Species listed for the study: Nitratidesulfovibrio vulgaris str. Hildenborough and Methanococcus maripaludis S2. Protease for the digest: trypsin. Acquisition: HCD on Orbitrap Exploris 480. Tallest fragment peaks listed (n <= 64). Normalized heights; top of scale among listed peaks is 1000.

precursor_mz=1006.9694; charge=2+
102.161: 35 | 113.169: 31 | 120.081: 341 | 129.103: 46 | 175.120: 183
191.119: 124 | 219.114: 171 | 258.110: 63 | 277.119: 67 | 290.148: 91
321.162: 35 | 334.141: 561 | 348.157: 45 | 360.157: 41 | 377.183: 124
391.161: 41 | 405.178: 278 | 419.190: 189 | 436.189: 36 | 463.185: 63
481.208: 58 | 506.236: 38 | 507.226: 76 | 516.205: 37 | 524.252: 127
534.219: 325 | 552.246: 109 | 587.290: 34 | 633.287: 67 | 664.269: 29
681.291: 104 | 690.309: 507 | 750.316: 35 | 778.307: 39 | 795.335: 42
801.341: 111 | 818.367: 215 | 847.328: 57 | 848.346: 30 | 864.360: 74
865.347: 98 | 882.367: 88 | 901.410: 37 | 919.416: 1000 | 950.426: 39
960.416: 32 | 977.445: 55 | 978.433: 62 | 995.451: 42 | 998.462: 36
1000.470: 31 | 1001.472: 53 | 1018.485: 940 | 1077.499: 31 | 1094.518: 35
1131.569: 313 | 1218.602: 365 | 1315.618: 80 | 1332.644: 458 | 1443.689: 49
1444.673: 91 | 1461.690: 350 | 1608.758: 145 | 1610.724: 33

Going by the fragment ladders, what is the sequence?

The precursor has m/z 1006.9694 and charge 2+, which gives a neutral mass of 2011.924 Da.

Beginning at water plus a proton (19.018), read the y ions from the C-terminus:
y1 175.120: +156.102 = R
y2 290.148: +115.028 = D
y3 419.190: +129.042 = E
y4 534.219: +115.029 = D
y5 633.287: +99.068 = V
y6 690.309: +57.022 = G
y7 818.367: +128.058 = Q
y8 919.416: +101.049 = T
y9 1018.485: +99.069 = V
y10 1131.569: +113.084 = L/I
y11 1218.602: +87.033 = S
y12 1332.644: +114.042 = N
y13 1461.690: +129.046 = E
y14 1608.758: +147.068 = F
The last y ion falls 404.17 short of MH+, which corresponds to a gap that this step does not resolve

b series, N-terminal residue first, counted from a proton (1.007):
b2 219.114: +218.107 = tentatively A + F, order unknown
b3 334.141: +115.027 = D
b4 405.178: +71.037 = A
b5 552.246: +147.068 = F
b6 681.291: +129.045 = E
b7 795.335: +114.044 = N
b8 882.367: +87.032 = S
b9 995.451: +113.084 = L/I
b10 1094.518: +99.067 = V

Sequence with mass gaps: <gap 218.107>DAFENSLVTQGVDEDR. Read L as L or I.

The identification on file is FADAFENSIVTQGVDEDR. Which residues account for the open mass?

218.107 Da is FA, whose residues add up to 218.106.
Calculated mass 2011.912 Da; observed 2011.924 Da.

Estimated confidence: 99%
Interpreted peaks: y8 919.416, y9 1018.485, b3 334.141, y6 690.309, y12 1332.644, y11 1218.602, y13 1461.690, imm F 120.081, y4 534.219, y10 1131.569, b4 405.178, y7 818.367, y3 419.190, y1 175.120, b2 219.114, y14 1608.758, a5 524.252, a2 191.119, a4 377.183, y7-NH3 801.341, b5 552.246, b6 681.291, b8-NH3 865.347, y13-NH3 1444.673, y2 290.148, b8 882.367, y12-NH3 1315.618, b8-H2O 864.360, internal FE 277.119, y5 633.287, internal DAFE 463.185, internal ADA 258.110, b9-NH3 978.433, b9-H2O 977.445, y13-H2O 1443.689, internal AFE 348.157, b9 995.451, b7 795.335, internal FEN 391.161, b7-NH3 778.307, y4-H2O 516.205, y8-H2O 901.410, prec-NH3^2 998.462, b10 1094.518, b10-NH3 1077.499, y9-H2O 1000.470